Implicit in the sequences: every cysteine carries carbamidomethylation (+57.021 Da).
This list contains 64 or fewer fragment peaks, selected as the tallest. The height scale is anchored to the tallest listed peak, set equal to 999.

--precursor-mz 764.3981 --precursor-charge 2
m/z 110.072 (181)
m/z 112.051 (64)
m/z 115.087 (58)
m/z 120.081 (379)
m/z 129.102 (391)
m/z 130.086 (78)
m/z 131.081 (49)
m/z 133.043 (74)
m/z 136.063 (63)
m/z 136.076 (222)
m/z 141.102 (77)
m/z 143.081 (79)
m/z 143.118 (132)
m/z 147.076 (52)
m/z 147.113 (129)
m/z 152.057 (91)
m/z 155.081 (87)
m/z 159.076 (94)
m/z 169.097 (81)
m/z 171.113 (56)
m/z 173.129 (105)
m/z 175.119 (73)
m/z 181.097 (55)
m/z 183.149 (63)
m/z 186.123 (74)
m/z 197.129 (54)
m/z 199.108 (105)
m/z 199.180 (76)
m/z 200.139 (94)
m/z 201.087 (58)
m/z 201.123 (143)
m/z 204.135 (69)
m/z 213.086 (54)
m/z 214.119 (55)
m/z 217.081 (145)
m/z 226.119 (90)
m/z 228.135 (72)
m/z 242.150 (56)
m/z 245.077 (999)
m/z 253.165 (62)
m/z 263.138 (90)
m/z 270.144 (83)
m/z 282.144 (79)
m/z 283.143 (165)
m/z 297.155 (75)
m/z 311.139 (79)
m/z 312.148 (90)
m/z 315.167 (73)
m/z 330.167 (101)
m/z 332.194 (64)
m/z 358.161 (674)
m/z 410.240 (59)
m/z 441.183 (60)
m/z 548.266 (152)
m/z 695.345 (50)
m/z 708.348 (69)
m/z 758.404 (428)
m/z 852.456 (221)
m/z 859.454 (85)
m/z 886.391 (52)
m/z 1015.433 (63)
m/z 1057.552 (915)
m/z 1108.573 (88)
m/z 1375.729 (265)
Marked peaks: no assignments
Call: no reliable match
Precursor neutral mass: 1526.782 Da

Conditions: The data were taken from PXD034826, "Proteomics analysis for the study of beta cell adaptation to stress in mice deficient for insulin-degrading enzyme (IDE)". Species of origin: Mus musculus. Sample conditions: strain: NOD; material: pancreatic islets. Protein cleavage by trypsin. Data were collected on timsTOF. Multiply charged fragments may be listed at their singly charged m/z, since the data were charge-deconvoluted.